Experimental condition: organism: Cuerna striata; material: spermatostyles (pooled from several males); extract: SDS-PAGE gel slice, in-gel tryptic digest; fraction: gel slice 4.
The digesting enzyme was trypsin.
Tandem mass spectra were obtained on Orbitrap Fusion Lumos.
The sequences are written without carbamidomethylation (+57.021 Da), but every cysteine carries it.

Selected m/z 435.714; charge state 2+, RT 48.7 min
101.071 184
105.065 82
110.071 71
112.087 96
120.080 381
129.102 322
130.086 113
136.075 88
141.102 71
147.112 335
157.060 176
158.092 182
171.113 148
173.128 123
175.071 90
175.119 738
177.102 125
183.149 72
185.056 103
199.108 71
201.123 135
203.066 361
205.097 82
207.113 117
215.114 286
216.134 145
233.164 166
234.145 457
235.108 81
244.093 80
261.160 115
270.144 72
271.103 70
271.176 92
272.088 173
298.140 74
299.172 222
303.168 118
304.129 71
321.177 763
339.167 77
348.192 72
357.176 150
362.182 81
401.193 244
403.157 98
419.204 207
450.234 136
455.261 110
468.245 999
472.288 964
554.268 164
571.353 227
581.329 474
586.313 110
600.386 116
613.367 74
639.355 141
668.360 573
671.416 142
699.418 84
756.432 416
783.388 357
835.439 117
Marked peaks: 120.08 -> imm. F, 129.10 -> y1-18, 130.09 -> y1-17, 147.11 -> y1, 173.13 -> int. SL-28, 175.07 -> a2, 185.06 -> b2-18, 201.12 -> int. SL, 203.07 -> b2, 207.11 -> int. FS-28, 216.13 -> y2-18, 233.16 -> int. LF-28, 234.15 -> y2, 235.11 -> int. FS, 261.16 -> int. LF, 272.09 -> b3-18, 303.17 -> y3-18, 321.18 -> y3, 348.19 -> int. SLF, 450.23 -> y4-18, 468.25 -> y4, 581.33 -> y5, 668.36 -> y6, 783.39 -> y7
Possible identities: {"SN[Deamidated]SLFSSK": "99%"}
Modifications: deamidation on N2 | Chemical formula: C37H59N9O15 | Explained intensity: 50% | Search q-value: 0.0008